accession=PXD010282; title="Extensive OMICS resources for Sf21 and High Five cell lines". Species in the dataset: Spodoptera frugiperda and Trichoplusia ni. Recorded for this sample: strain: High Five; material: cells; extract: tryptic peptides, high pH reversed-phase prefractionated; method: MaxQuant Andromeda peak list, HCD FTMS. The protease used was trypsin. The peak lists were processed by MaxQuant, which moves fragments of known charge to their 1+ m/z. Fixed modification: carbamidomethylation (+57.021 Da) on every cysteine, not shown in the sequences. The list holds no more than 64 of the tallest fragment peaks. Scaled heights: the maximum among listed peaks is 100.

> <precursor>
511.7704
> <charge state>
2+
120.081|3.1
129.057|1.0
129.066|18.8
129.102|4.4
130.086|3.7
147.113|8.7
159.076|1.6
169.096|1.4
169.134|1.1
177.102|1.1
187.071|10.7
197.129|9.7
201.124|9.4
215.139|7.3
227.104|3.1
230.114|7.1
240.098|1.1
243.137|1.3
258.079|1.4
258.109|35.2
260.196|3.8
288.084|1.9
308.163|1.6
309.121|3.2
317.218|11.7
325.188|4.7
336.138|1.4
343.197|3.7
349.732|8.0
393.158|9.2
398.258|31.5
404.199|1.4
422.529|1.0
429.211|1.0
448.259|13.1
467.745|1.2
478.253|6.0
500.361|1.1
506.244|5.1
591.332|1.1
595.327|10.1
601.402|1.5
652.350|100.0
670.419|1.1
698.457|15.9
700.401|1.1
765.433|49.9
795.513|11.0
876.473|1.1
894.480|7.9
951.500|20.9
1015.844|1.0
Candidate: AGEIGFMGIK - confident, 99%
Modified residues: none
Molecular formula: C46H75N11O13S
Monoisotopic mass: 1021.5267 Da
Error: -0.4 ppm
Intensity explained: 71%
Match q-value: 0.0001
Organism: Trichoplusia ni
Fragment assignments:
mz,ion
147.113,y1
260.196,y2
317.218,y3
448.259,y4
595.327,y5
652.350,y6
765.433,y7
894.480,y8
951.500,y9
129.066,b2
258.109,b3
129.102,y1-H2O
130.086,y1-NH3
876.473,y8-H2O
240.098,b3-H2O
230.114,a3
159.076,int. GE-CO
187.071,int. GE
215.139,int. EI-CO
243.137,int. EI
336.138,int. GFM
393.158,int. GFMG
120.081,imm F